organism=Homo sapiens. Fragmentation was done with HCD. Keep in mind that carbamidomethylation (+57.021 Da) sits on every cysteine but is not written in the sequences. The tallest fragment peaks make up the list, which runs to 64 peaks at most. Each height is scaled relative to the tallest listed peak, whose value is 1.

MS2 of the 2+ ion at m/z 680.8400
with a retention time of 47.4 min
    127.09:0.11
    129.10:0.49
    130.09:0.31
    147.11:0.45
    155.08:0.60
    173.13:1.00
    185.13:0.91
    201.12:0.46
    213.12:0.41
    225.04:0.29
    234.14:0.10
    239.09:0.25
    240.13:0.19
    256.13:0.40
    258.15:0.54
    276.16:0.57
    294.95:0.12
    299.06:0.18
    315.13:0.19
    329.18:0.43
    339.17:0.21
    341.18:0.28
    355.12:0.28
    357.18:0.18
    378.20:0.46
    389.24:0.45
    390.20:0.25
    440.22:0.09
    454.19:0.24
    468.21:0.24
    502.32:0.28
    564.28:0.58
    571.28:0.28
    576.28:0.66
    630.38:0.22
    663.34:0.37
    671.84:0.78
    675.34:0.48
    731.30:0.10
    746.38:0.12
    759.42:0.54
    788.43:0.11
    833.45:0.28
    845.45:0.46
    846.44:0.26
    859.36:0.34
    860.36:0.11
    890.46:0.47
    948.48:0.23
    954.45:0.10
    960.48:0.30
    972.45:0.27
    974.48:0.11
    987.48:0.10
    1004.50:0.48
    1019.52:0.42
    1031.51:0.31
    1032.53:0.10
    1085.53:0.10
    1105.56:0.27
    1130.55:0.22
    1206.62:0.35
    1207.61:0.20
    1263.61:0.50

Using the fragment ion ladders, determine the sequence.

A precursor at m/z 680.8400 with charge 2+ means a neutral mass of 1359.665 Da.

y series, C-terminal residue first, counted from water plus a proton (19.018):
y1 147.11: +128.09 = K
y2 276.16: +129.05 = E
y3 389.24: +113.08 = L/I
y4 502.32: +113.08 = L/I
y5 630.38: +128.06 = Q
y6 759.42: +129.04 = E
y7 890.46: +131.04 = M
y8 1004.50: +114.04 = N
y9 1105.56: +101.06 = T
y11 1263.61: +158.05 = a mass that would fit A + S, or G + T
Intact peptide (MH+) less the final y ion: 97.06 = P

b fragments, read from the N-terminus, starting with one proton (1.007):
b2 155.08: +154.07 = a mass that would fit G + P
b3 256.13: +101.05 = T
b4 357.18: +101.05 = T
b? 731.30: +374.12 = a gap that this step does not resolve
b? 859.36: +128.06 = Q
b? 972.45: +113.09 = L/I
b? 1085.53: +113.08 = L/I
(MH+ - H2O) less the final b ion: 257.13 = a mass that would fit A + W, or E + K, or R + T

The complement of y 1263.61 lies 57.01 from b 155.08: G

Assigned peptide PGTTNMEQLLEK, theoretical mass 1359.670 Da. These steps cannot tell L from I.

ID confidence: 99%
Fragment ions:
prec-H2O++	671.84
b2	155.08
y2	276.16
y6	759.42
y2-H2O	258.15
y11	1263.61
y1-H2O	129.10
y8	1004.50
y7	890.46
y3	389.24
y1	147.11
a4	329.18
b3	256.13
b8	859.36
y1-NH3	130.09
y4	502.32
b9	972.45
y9	1105.56
b5-NH3	454.19
y5	630.38
b4-H2O	339.17
b4	357.18
a2	127.09
b10	1085.53
b9-H2O	954.45
b7	731.30
y8-NH3	987.48